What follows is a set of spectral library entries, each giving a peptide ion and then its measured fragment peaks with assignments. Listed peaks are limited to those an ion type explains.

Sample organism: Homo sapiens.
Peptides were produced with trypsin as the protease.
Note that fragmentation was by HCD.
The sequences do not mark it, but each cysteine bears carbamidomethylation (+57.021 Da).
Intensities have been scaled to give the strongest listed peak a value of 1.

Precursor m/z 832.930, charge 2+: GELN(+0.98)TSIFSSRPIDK
120.0810|0.07 = F immonium
129.1025|0.12 = y1-H2O+
130.0865|0.08 = y1-NH3+
147.1128|0.13 = y1+
159.0772|0.14 = a2+
187.0715|0.34 = b2+
217.0815|0.08 = int. N(+0.98)T
229.1185|0.09 = int. LN(+0.98)
262.1408|0.08 = y2+
300.1554|0.09 = b3+
330.1657|0.07 = int. LN(+0.98)T
415.1844|0.10 = b4+
472.2771|0.14 = y4+
516.2317|0.09 = b5+
585.2498|0.10 = b6-H2O+
603.2606|0.08 = b6+
625.8429|0.15 = y11++
628.3770|0.07 = y5+
674.3498|0.06 = y12-H2O++
683.3550|0.12 = y12++
698.3352|0.08 = b7-H2O+
715.4129|0.15 = y6+
739.8965|0.16 = y13++
802.4436|0.45 = y7+
823.9273|0.13 = parent-H2O++
949.5099|1.00 = y8+
1062.5952|0.37 = y9+
1149.6267|0.47 = y10+
1193.5759|0.12 = b11+
1250.6774|0.27 = y11+
1365.7042|0.27 = y12+
1518.7388|0.09 = b14+
ID confidence: almost certain

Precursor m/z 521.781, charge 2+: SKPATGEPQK
84.0454|0.01 = E-H2O immonium
84.0817|0.16 = K-NH3 immonium
129.1027|1.00 = y1-H2O+
130.0867|0.02 = y1-NH3+
141.1026|0.05 = int. PA-CO
147.1128|0.06 = y1+
169.0973|0.07 = int. PA
198.1246|0.08 = b2-H2O+
199.1078|0.03 = b2-NH3+
216.1348|0.17 = b2+
226.1173|0.05 = int. PQ
258.1455|0.01 = y2-NH3+
270.1447|0.01 = int. PAT
354.2125|0.02 = y3-H2O+
372.2253|0.23 = y3+
414.2194|0.01 = y8++
456.2110|0.06 = int. PATGE
558.2850|0.03 = y5+
659.3362|0.10 = y6+
730.3743|0.08 = y7+
809.4194|0.01 = y8-H2O+
827.4284|0.29 = y8+
ID confidence: almost certain